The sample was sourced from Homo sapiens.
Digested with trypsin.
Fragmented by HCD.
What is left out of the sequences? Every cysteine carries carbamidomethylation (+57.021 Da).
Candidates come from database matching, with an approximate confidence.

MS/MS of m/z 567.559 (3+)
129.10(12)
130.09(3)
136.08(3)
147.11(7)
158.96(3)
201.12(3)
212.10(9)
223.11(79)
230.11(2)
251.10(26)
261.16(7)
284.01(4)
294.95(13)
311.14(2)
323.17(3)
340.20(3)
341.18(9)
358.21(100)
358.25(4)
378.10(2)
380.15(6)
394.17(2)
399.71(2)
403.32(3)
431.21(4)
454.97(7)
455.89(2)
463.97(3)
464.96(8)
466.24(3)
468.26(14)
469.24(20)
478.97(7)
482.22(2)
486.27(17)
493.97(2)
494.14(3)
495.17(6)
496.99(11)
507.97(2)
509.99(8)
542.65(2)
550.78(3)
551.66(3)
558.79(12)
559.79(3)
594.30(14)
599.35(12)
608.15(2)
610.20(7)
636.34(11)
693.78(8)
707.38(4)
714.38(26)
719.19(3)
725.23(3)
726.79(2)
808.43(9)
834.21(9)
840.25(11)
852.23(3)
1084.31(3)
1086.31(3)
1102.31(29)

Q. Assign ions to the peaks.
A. y1+ (147.11), y2+ (261.16), y3+ (358.21), y4+ (486.27), y5+ (599.35), y6+ (714.38), y7++ (431.21), b2+ (251.10), b3+ (380.15), b4+ (495.17), b5+ (610.20), b6+ (725.23), b7+ (840.25), b9+ (1102.31), y1-H2O+ (129.10), y1-NH3+ (130.09), y3-H2O+ (340.20), y3-NH3+ (341.18), y4-H2O+ (468.26), y4-NH3+ (469.24), b9-H2O+ (1084.31), a2+ (223.11), int(PN) (212.10), int(DDM[Oxidation]) (378.10), Imm-Y (136.08)

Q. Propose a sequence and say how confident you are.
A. SYEDDDDM[Oxidation]DLQPNK (confidence 0.99)